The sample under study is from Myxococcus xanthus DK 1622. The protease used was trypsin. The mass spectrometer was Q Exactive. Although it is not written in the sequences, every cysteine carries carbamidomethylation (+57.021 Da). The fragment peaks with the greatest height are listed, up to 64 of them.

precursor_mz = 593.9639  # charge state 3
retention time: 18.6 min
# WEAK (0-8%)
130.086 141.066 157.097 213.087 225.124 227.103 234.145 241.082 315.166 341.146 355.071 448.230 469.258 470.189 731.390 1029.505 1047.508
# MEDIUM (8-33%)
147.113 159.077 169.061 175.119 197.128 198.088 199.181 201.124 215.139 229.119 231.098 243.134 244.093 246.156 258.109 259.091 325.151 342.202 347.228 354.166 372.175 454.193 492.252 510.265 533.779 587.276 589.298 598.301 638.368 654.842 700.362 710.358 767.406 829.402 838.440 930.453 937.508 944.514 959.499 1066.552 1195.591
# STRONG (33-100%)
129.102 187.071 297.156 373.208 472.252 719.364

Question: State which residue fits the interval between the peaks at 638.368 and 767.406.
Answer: The spacing comes out at 129.038. That corresponds to glutamate (E), residue mass 129.043.

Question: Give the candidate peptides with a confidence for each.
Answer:
#1 EGGVEIEEVAEKHPEK - 99%

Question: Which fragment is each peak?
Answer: 129.102 = y1-H2O | 130.086 = y1-NH3 | 147.113 = y1 | 157.097 = GV internal | 159.077 = a2 | 169.061 = b2-H2O | 187.071 = b2 | 201.124 = VE-CO internal | 215.139 = EI-CO internal | 225.124 = EI-H2O internal | 227.103 = PE internal | 229.119 = VE internal | 231.098 = EE-CO internal | 241.082 = EE-H2O internal | 243.134 = EI internal | 244.093 = b3 | 259.091 = EE internal | 325.151 = b4-H2O | 342.202 = VEI internal | 354.166 = EIE-H2O internal | 372.175 = EIE internal | 373.208 = y3 | 454.193 = b5-H2O | 469.258 = y8^2 | 492.252 = y4-H2O | 510.265 = y4 | 533.779 = y9^2 | 589.298 = y10-H2O^2 | 598.301 = y10^2 | 638.368 = y5 | 654.842 = y11^2 | 710.358 = y12-H2O^2 | 719.364 = y12^2 | 767.406 = y6 | 838.440 = y7 | 937.508 = y8 | 1066.552 = y9 | 1195.591 = y10
Another precursor seems to contribute: DAATEIDPEAR, charge 2, m/z 594.28; its peaks: 175.119 = y1 | 246.156 = y2 | 258.109 = b3 | 472.252 = y4 | 587.276 = y5 | 700.362 = y6 | 829.402 = y7 | 930.453 = y8